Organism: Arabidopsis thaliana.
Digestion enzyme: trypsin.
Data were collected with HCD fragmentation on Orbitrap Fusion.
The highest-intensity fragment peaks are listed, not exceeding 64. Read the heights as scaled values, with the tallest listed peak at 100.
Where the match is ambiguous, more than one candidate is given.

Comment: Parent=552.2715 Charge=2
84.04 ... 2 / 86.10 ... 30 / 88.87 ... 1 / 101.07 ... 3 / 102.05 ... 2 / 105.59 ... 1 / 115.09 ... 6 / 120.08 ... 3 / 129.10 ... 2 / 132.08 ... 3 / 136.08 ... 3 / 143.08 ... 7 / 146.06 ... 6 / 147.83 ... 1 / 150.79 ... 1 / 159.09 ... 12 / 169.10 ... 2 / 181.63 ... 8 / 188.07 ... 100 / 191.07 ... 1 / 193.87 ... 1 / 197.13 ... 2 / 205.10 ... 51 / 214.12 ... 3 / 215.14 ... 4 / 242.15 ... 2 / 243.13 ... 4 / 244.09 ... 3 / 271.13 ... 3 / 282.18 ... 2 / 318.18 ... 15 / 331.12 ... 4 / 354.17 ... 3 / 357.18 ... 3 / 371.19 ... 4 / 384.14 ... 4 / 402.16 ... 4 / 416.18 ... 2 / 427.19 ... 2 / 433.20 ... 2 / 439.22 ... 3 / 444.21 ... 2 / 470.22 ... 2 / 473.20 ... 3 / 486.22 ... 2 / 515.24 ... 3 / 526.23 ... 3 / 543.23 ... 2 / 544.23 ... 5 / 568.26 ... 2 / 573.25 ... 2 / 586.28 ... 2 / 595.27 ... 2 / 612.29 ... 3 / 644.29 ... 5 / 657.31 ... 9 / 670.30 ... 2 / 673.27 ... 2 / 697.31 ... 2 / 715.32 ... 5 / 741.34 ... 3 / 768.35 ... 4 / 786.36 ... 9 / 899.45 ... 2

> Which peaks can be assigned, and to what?
  84.04 imm(E-18)
  86.10 imm(L/I)
  101.07 imm(Q)
  102.05 imm(E)
  115.09 a2
  143.08 b2
  159.09 imm(W)
  205.10 y1
  214.12 b3
  215.14 int(LE-28)
  242.15 int(QL)
  243.13 int(LE)
  244.09 int(DQ)
  318.18 y2
  331.12 int(SDQ)
  357.18 int(DQL)
  371.19 int(QLE)
  402.16 int(ASDQ)
  416.18 b5
  444.21 int(SDQL)
  486.22 int(DQLE)
  526.23 b6-18
  544.23 b6
  657.31 b7
  768.35 b8-18
  786.36 b8
  899.45 b9

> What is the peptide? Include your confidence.
AAASDQLEIW
Estimated probability: 0.99

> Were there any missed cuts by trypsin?
Zero.

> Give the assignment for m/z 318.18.
The peak at m/z 318.18 is y2: the last 2 residues (IW), charge 1+.

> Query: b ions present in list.
b2, b3, b5, b6, b7, b8 and b9.